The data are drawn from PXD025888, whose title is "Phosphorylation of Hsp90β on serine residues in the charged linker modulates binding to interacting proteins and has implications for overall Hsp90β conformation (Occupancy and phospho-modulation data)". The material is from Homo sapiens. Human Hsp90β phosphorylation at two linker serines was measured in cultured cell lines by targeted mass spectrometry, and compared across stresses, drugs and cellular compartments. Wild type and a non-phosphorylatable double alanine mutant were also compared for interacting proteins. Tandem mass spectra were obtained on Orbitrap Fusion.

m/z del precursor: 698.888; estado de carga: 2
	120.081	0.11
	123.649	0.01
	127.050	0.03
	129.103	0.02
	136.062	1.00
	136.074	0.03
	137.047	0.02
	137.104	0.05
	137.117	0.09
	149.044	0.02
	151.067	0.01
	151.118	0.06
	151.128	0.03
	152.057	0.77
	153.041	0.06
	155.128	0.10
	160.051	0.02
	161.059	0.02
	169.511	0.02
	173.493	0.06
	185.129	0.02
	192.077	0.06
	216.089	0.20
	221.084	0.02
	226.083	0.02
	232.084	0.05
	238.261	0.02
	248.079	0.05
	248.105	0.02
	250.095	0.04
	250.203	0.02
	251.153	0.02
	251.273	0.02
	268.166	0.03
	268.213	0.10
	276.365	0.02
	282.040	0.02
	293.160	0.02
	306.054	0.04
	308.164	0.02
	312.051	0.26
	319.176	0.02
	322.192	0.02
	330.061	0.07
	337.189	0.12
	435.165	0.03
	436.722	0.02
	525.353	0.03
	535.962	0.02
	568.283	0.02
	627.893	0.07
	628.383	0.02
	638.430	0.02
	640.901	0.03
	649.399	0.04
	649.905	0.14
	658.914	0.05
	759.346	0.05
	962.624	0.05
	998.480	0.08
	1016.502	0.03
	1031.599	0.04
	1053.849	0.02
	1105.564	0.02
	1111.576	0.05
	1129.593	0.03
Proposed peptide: R[+10.0083]TS[+79.9663]PQVLGSILK[+8.0142]
Reliability: moderate, 70%
Close rivals: R[+10.0083]T[+79.9663]SPQVLGSILK[+8.0142], very weak, 30%
Protein: FMR1-interacting protein NUFIP2 (NUFIP2, Q7Z417) | Position in protein: 570-581 | Protein's organism: Homo sapiens
Peak annotations (first sequence): 137.117 (y_1-H2O); 155.128 (y_1); 250.203 (y_2-H2O); 268.166 (b_2); 268.213 (y_2); 337.189 (b_3-H3PO4); 435.165 (b_3); 436.722 (b_7++); 525.353 (y_5); 638.430 (y_6); 649.905 (parent-H3PO4++); 759.346 (b_6); 962.624 (y_9); 998.480 (b_9-H2O); 1016.502 (b_9); 1031.599 (b_10-H3PO4); 1111.576 (b_10-H2O)